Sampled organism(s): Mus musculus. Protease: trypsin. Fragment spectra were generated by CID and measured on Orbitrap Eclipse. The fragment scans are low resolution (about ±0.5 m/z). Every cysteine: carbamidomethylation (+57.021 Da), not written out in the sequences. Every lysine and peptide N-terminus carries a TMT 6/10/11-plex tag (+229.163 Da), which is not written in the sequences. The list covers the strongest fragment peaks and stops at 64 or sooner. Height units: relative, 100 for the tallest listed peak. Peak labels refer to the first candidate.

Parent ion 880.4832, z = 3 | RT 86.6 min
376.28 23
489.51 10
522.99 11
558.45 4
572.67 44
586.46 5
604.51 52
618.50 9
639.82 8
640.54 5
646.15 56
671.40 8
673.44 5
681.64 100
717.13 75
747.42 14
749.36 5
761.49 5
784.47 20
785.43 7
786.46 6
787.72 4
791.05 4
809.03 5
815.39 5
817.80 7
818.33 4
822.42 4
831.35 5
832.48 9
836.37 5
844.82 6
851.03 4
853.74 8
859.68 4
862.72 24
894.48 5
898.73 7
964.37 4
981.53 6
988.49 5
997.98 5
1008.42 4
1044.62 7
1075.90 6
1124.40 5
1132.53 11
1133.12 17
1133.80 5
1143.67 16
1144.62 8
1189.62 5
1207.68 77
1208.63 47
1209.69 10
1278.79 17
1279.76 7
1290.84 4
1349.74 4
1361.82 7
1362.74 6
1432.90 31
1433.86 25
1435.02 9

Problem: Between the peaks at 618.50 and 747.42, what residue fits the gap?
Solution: The separation is 128.92, consistent with glutamate (E) at residue mass 129.04.

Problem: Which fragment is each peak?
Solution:
b11^2: 681.64
y8: 1207.68
b12^2: 717.13
b10^2: 646.15
y8^2: 604.51
y8+i: 1208.63
b9^2: 572.67
b12: 1432.90
b12+i: 1433.86
y1: 376.28
b6: 784.47
y9: 1278.79
b9: 1143.67
y4: 747.42
b19^2: 1132.53
b8^2: 522.99
y2: 489.51
y3: 618.50
b9+i: 1144.62
b5: 671.40
b6+i: 785.43
y9+i: 1279.76
b8: 1044.62
b11: 1361.82
b11+i: 1362.74
y6: 981.53
y5: 894.48
y8-18: 1189.62
b10: 1290.84
y10: 1349.74

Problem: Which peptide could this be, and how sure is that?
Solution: AVAAELPYVFAAPESFEELK
Est. probability: 99%